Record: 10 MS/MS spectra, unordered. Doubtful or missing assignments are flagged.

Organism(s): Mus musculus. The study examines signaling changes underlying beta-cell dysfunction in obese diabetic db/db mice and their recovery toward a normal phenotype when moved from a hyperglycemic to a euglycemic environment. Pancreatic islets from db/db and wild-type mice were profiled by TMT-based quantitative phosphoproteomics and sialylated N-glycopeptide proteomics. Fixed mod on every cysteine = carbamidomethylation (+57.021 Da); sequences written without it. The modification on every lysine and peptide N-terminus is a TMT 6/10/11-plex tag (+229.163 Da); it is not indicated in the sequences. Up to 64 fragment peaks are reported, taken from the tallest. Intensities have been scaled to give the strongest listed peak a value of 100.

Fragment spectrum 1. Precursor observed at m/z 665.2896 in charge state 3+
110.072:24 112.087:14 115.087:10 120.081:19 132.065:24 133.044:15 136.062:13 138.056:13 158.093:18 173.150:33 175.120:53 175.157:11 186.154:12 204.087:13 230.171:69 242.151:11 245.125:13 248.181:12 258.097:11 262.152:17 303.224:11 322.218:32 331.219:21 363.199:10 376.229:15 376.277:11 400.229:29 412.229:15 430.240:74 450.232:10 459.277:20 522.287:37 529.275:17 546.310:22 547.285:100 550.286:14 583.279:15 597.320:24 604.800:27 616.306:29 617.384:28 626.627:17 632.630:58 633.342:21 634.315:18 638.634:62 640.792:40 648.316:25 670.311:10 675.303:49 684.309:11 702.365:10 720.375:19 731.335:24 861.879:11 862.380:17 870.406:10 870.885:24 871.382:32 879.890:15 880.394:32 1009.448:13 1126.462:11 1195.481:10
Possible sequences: {"TQSSSCERDS[Phospho]PSTSR": "confident"}
Modified residues: phosphorylation on S10
Protein: Peripheral plasma membrane protein CASK (Cask, O70589)
Measured neutral mass: 1992.847 Da
Peaks accounted for: 547.285 = y5, 230.171 = intact tag, 632.630 = precursor-H3PO4+++, 175.120 = y1, 675.303 = b10-H3PO4++, 640.792 = b9++, 731.335 = y7-H3PO4, 546.310 = b3, 633.342 = b4, 331.219 = b1, 459.277 = b2, 720.375 = b5, 158.093 = y1-NH3, 262.152 = y2, 583.279 = b8++, 133.044 = C(cam) immonium, 112.087 = R-NH3 immonium, 245.125 = y2-NH3, 1009.448 = b7, 303.224 = a1, 363.199 = y3, 450.232 = y4, 702.365 = b5-H2O

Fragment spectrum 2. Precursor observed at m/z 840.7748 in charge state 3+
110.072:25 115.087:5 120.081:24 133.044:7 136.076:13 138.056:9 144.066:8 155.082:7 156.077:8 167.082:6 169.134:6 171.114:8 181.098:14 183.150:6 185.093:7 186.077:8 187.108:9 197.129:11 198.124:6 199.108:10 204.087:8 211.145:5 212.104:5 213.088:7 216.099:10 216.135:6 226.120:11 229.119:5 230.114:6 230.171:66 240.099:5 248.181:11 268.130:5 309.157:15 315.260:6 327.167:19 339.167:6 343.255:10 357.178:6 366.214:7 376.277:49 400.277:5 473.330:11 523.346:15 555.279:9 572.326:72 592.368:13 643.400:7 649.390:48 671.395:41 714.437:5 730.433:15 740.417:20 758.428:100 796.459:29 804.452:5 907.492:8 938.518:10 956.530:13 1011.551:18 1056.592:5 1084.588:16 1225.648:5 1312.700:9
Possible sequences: {"LGGDVSPTQIDVSQFGS[Phospho]FK": "probable"}
Modified residues: phosphorylation on S17
Protein: Microtubule-associated protein 1B (Map1b, P14873)
Measured neutral mass: 2519.303 Da
Peaks accounted for: 758.428 = b6, 572.326 = b4, 230.171 = intact tag, 376.277 = y1, 649.390 = y4-H3PO4, 671.395 = b5, 796.459 = y5-H3PO4, 120.081 = F immonium, 740.417 = b6-H2O, 327.167 = int PTQ, 1011.551 = y7-H3PO4, 1084.588 = b9, 730.433 = a6, 523.346 = y2, 309.157 = int PTQ-H2O, 181.098 = int PT-H2O, 592.368 = y3-H3PO4, 956.530 = b8, 343.255 = b1, 216.099 = int SQ, 199.108 = int PT, 938.518 = b8-H2O, 1312.700 = b11, 555.279 = int PTQID, 187.108 = int VS, 171.114 = int PT-CO, 185.093 = int SP, 643.400 = a5, 167.082 = int SP-H2O, 315.260 = a1, 230.114 = int TQ, 357.178 = int QID, 229.119 = int ID, 400.277 = b2, 1225.648 = y9-H3PO4, 212.104 = int TQ-H2O, 1056.592 = a9

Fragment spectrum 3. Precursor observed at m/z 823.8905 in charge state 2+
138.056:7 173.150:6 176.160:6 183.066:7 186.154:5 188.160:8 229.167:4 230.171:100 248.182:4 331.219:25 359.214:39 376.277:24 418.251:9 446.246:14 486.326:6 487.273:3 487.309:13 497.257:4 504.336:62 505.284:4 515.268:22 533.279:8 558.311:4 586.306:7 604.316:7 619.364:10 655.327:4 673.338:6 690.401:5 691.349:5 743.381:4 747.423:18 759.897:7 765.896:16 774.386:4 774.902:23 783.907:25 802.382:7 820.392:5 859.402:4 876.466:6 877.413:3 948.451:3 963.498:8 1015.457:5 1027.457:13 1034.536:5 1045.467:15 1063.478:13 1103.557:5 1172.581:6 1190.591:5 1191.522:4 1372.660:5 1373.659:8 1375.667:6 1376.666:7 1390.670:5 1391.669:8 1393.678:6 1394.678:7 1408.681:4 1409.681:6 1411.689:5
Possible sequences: {"ESSAS[Phospho]EGADQK": "likely", "ESS[Phospho]ASEGADQK": "unlikely"}
Measured neutral mass: 1645.766 Da
Peaks accounted for for the leading candidate: 230.171 = intact tag, 504.336 = y2, 359.214 = b1, 331.219 = a1, 376.277 = y1, 774.902 = precursor-H3PO4++, 515.268 = b3-H2O, 747.423 = y5, 1045.467 = b9-H3PO4, 446.246 = b2, 487.309 = y2-NH3, 619.364 = y3, 418.251 = a2, 533.279 = b3, 586.306 = b4-H2O, 802.382 = b6-H3PO4, 604.316 = b4, 673.338 = b5-H3PO4, 876.466 = y6, 486.326 = y2-H2O, 1190.591 = y10-H3PO4, 1103.557 = y9-H3PO4, 690.401 = y4, 859.402 = b7-H3PO4, 505.284 = a3

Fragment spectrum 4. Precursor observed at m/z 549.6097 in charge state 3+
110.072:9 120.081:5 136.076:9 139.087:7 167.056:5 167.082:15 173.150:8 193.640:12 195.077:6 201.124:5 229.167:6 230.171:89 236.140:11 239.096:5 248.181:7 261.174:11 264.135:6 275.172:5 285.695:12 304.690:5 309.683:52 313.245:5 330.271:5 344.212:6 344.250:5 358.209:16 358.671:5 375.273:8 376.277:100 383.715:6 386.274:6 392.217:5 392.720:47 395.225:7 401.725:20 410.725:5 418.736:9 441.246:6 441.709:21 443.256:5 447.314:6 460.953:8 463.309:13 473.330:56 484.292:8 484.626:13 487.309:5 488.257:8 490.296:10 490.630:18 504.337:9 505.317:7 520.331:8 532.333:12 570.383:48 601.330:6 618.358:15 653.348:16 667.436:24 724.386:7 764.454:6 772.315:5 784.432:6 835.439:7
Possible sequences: no reliable match
Measured neutral mass: 1645.807 Da

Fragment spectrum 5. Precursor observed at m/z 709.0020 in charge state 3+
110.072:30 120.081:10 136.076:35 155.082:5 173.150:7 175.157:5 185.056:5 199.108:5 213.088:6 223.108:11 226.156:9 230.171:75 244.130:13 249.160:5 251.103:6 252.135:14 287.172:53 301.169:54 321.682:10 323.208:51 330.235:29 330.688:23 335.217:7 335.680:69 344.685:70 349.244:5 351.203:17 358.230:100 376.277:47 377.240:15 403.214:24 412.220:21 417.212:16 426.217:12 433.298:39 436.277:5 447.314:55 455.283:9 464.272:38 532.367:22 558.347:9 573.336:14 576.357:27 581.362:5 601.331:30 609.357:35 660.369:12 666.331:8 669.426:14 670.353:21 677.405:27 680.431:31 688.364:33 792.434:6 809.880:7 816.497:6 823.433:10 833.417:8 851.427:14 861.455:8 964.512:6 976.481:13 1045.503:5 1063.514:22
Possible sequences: {"FSHSYLSDS[Phospho]DTEAK": "probable", "FSHSYLS[Phospho]DSDTEAK": "unlikely"}
Modified residues: phosphorylation on S9
Protein: Unconventional myosin-XVIIIa (Myo18a, Q9JMH9)
Measured neutral mass: 2123.984 Da
Peaks accounted for for the leading candidate: 230.171 = intact tag, 344.685 = b4++, 335.680 = b4-H2O++, 447.314 = y2, 301.169 = b3++, 376.277 = y1, 464.272 = b2, 136.076 = Y immonium, 688.364 = b4, 110.072 = H immonium, 601.331 = b3, 576.357 = y3, 677.405 = y4, 1063.514 = y8-H3PO4, 670.353 = b4-H2O, 417.212 = b5-H2O++, 377.240 = b1, 851.427 = b5, 573.336 = a3, 976.481 = y7-H3PO4, 660.369 = a4, 426.217 = b5++, 223.108 = int SY-CO, 120.081 = F immonium, 823.433 = a5, 558.347 = y3-H2O, 861.455 = y6-H3PO4, 833.417 = b5-H2O, 792.434 = y5, 964.512 = b6, 251.103 = int SY, 349.244 = a1, 436.277 = a2

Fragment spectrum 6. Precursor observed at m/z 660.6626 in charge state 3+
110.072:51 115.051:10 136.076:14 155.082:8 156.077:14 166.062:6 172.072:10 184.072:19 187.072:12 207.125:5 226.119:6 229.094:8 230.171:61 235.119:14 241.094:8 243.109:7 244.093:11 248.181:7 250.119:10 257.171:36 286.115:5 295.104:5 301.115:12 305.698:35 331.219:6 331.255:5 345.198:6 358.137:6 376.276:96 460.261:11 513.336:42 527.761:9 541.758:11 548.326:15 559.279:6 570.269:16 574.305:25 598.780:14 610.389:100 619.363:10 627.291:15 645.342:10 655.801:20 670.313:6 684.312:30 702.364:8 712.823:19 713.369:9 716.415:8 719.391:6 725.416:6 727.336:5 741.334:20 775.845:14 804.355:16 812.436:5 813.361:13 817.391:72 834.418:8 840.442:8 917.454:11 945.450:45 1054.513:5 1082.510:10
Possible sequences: none found
Measured neutral mass: 1978.966 Da

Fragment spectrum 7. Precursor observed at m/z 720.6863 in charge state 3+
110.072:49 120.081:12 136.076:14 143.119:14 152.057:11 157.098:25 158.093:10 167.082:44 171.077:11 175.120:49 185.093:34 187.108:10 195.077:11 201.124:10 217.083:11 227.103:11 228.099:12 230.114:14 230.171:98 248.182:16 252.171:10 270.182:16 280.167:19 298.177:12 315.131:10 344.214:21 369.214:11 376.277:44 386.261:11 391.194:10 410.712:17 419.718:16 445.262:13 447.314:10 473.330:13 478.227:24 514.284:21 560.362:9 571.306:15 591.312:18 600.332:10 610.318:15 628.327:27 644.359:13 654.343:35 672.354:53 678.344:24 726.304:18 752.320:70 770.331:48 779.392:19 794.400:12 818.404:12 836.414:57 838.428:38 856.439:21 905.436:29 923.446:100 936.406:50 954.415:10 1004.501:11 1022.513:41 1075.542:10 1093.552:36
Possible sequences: {"NTS[Phospho]GTPSIAVSGTSLSSER": "probable"}
Modified residues: phosphorylation on S3
Protein: Synaptotagmin-like protein 5 (Sytl5, Q80T23)
Measured neutral mass: 2159.037 Da
Peaks accounted for: 923.446 = y9, 230.171 = intact tag, 752.320 = b5-H2O, 836.414 = y8, 672.354 = b5-H3PO4, 936.406 = b7-H2O, 175.120 = y1, 770.331 = b5, 167.082 = int PS-H2O, 1022.513 = y10, 1093.552 = y11, 185.093 = int PS, 905.436 = y9-H2O, 157.098 = int PS-CO, 678.344 = y6, 478.227 = y4, 514.284 = b3-H3PO4, 344.214 = b1, 856.439 = b7-H3PO4, 280.167 = int PSI-H2O, 779.392 = y7, 591.312 = y5, 571.306 = b4-H3PO4, 445.262 = b2, 298.177 = int PSI, 818.404 = y8-H2O, 369.214 = int PSIA, 217.083 = int SE, 1004.501 = y10-H2O, 201.124 = int SI, 391.194 = y3, 954.415 = b7, 1075.542 = y11-H2O, 158.093 = y1-NH3, 187.108 = int VS

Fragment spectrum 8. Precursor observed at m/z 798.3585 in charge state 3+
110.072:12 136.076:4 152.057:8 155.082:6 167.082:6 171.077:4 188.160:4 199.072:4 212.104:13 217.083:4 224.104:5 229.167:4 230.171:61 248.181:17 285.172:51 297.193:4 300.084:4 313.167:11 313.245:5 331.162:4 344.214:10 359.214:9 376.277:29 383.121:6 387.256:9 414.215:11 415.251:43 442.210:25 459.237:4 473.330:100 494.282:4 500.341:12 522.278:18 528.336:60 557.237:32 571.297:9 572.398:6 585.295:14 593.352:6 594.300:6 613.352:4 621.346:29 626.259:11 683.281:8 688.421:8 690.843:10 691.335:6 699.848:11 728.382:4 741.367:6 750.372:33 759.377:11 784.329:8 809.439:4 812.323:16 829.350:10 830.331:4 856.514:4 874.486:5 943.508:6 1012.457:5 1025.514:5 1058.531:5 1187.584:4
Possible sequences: none found
Measured neutral mass: 2392.054 Da

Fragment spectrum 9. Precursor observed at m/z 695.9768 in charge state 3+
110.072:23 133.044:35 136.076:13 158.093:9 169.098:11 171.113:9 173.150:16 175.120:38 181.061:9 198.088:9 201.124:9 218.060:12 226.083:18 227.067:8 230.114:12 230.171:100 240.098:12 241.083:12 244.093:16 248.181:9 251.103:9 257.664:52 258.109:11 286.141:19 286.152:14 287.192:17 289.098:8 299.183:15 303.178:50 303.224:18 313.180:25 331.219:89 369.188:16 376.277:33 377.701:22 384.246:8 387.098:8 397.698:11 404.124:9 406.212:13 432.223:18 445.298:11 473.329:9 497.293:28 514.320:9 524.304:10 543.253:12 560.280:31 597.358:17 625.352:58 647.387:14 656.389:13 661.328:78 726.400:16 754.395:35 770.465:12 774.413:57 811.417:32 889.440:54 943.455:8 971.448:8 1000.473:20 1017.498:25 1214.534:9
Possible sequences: {"TPS[Phospho]QEGCQDLTQEQR": "probable"}
Modified residues: phosphorylation on S3
Protein: Peroxisomal ATPase PEX1 (Pex1, Q5BL07)
Measured neutral mass: 2084.909 Da
Peaks accounted for: 230.171 = intact tag, 331.219 = b1, 661.328 = y5, 625.352 = b4-H3PO4, 774.413 = y6, 889.440 = y7, 303.178 = y2, 175.120 = y1, 754.395 = b5-H3PO4, 133.044 = C(cam) immonium, 811.417 = b6-H3PO4, 560.280 = y4, 497.293 = b3-H3PO4, 1017.498 = y8, 1000.473 = y8-NH3, 432.223 = y3, 303.224 = a1, 244.093 = int QD, 286.152 = y2-NH3, 230.114 = int TQ, 543.253 = y4-NH3, 240.098 = int QE-H2O, 218.060 = int GC, 258.109 = int QE, 404.124 = int CQD, 158.093 = y1-NH3, 1214.534 = b9-H3PO4, 971.448 = b7-H3PO4, 289.098 = int CQ

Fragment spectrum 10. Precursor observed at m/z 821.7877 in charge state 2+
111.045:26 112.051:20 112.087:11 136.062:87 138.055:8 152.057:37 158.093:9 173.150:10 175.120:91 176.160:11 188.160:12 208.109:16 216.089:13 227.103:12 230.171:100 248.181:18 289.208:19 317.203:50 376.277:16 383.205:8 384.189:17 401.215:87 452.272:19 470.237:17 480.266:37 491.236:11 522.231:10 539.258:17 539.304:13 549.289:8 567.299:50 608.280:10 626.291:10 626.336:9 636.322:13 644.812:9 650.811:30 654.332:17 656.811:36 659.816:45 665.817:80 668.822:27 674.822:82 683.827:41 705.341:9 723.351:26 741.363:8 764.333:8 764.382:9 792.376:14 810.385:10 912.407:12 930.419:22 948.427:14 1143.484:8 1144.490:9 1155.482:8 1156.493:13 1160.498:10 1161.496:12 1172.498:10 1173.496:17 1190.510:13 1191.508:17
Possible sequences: {"SYSSSS[Phospho]S[Phospho]S[Phospho]PER": "likely", "SYSSS[Phospho]SS[Phospho]S[Phospho]PER": "unlikely"}
Protein: Zinc finger Ran-binding domain-containing protein 2 (Zranb2, Q9R020)
Measured neutral mass: 1641.561 Da
Peaks accounted for for the leading candidate: 230.171 = intact tag, 175.120 = y1, 401.215 = y3, 317.203 = b1, 567.299 = b3, 480.266 = b2, 723.351 = b5-H2O, 452.272 = a2, 289.208 = a1, 654.332 = b4, 470.237 = y4-H3PO4, 384.189 = y3-NH3, 636.322 = b4-H2O, 539.304 = a3, 112.087 = R-NH3 immonium, 810.385 = b6-H3PO4, 158.093 = y1-NH3, 626.336 = a4, 741.363 = b5, 383.205 = y3-H2O, 549.289 = b3-H2O